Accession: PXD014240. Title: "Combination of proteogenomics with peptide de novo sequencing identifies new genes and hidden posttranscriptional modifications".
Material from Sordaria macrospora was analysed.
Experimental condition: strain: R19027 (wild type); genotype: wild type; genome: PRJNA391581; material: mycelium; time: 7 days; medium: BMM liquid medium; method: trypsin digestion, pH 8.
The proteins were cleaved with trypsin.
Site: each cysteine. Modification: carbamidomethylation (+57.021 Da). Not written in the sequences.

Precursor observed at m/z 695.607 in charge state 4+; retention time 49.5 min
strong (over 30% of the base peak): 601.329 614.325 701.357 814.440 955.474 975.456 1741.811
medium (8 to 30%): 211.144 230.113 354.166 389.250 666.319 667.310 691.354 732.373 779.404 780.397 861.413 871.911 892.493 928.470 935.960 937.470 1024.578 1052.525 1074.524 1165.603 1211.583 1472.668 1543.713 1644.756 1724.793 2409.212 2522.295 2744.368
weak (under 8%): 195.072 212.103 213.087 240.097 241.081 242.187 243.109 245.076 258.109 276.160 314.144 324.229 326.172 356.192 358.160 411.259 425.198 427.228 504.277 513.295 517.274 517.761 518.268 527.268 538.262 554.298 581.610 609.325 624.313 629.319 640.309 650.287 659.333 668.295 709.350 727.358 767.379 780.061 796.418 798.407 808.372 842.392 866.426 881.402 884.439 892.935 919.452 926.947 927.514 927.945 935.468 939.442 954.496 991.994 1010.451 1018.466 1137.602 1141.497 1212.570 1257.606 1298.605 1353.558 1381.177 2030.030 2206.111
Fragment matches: y3 at 389.250, y4 at 504.277, y5 at 601.329, y6 at 732.373, y7 at 861.413, y8 at 975.456, y9 at 1074.524, y10 at 1211.583, y11 at 1298.605, y13 at 1472.668, y14 at 1543.713, y15 at 1644.756, y16 at 1741.811, y17 2+ at 935.468, y18 2+ at 991.994, y21 3+ at 780.061, y22 at 2409.212, y23 at 2522.295, y24 3+ at 884.439, b2 at 258.109, y16-NH3 at 1724.793, y17-NH3 2+ at 926.947, y20-H2O at 2206.111, b2-H2O at 240.097, b2-NH3 at 241.081, b3-NH3 at 354.166, b4-NH3 at 425.198, b5-H2O at 538.262, b6-H2O at 666.319, b6-NH3 at 667.310, b7-H2O at 779.404, b7-NH3 at 780.397, b8-H2O at 892.493, b19-H2O at 2030.030, a2 at 230.113, precursor-NH3 4+ at 691.354, int PD at 213.087, int LK at 242.187, int NQ at 243.109, int ANQ at 314.144, int PDL at 326.172, int NQL at 356.192, int LANQ at 427.228
Candidate: QELANQLLKPTASSSHVNEMPDLTR
Estimated confidence: 99%
Not ruled out: none close
PTMs: none | Matched intensity: 52% | Backbone bonds with an ion: 19 of 24 | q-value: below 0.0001 | Residues the ladder does not order: N5-L7, L23-R25